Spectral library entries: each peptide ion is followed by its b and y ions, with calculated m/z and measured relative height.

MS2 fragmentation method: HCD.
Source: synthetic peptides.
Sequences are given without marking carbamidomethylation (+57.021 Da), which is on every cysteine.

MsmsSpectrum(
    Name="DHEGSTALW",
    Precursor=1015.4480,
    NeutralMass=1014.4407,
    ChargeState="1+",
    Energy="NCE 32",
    productMz=[205.10,253.09,318.18,382.14,439.16,526.19,627.24,698.27,763.36,811.36,900.42],
    relInt=[4,100,6,77,41,28,27,79,2,50,6],
    label=["y1","b2","y2","b3","b4","b5","b6","b7","y7","b8","y8"]
)

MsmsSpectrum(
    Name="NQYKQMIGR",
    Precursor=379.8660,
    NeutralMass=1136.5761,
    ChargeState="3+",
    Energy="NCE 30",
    productMz=[175.12,232.14,243.11,345.22,366.71,406.17,448.24,476.26,604.32,732.42],
    relInt=[33,100,10,86,11,4,7,62,54,7],
    label=["y1","y2","b2","y3","y6^2","b3","y7^2","y4","y5","y6"]
)

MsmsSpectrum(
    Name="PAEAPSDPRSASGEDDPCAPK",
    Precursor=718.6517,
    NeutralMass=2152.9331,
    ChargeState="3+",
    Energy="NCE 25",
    productMz=[147.11,169.10,244.17,298.14,315.20,369.18,466.23,572.29,583.78,668.29,676.81,687.31,734.32,743.83,791.83,801.35,802.34,844.86,893.39,920.38,928.91,955.89,993.43,1028.95,1486.66],
    relInt=[1,9,4,9,1,19,1,15,1,29,1,2,1,100,8,1,1,1,28,1,10,1,13,6,1],
    label=["y1","b2","y2","b3","y3","b4","b5","y5","b12^2","b7","b14^2","y6","b15^2","y14^2","b16^2","y15^2","y7","y16^2","y17^2","b18^2","y18^2","b19^2","y19^2","y20^2","y14"]
)

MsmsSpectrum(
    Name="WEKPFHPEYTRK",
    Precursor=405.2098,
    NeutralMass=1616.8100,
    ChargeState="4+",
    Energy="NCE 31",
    productMz=[147.11,202.63,265.14,284.17,303.21,310.83,316.13,348.69,392.20,397.21,404.26,434.90,465.74,477.92,491.24,526.25,539.28,567.32,587.80,651.85,696.37,793.42,825.40,930.48,1077.55],
    relInt=[6,1,8,8,4,2,2,2,26,100,14,2,38,1,3,1,9,48,66,1,36,84,1,6,1],
    label=["y1","y3^2","y6^3","y4^2","y2","y7^3","b2","y5^2","y9^3","y6^2","y3","y10^3","y7^2","y11^3","b11^3","b8^2","y8^2","y4","y9^2","y10^2","y5","y6","b6","y7","y8"]
)

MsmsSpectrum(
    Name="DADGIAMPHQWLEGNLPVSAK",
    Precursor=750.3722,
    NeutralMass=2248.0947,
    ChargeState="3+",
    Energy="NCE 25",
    productMz=[147.11,187.07,218.15,302.10,305.18,359.12,472.20,501.30,543.24,671.36,674.28,739.89,785.45,788.42,853.94,889.46,914.49,946.00,974.51,1016.48,1027.58,1032.02,1213.66],
    relInt=[6,25,2,14,5,33,20,13,8,2,2,13,11,60,21,100,10,11,19,4,5,21,5],
    label=["y1","b2","y2","b3","y3","b4","b5","y5","b6","y12^2","b7","y13^2","y8","y14^2","y15^2","y16^2","y9","y17^2","y18^2","b19^2","y10","y19^2","y11"]
)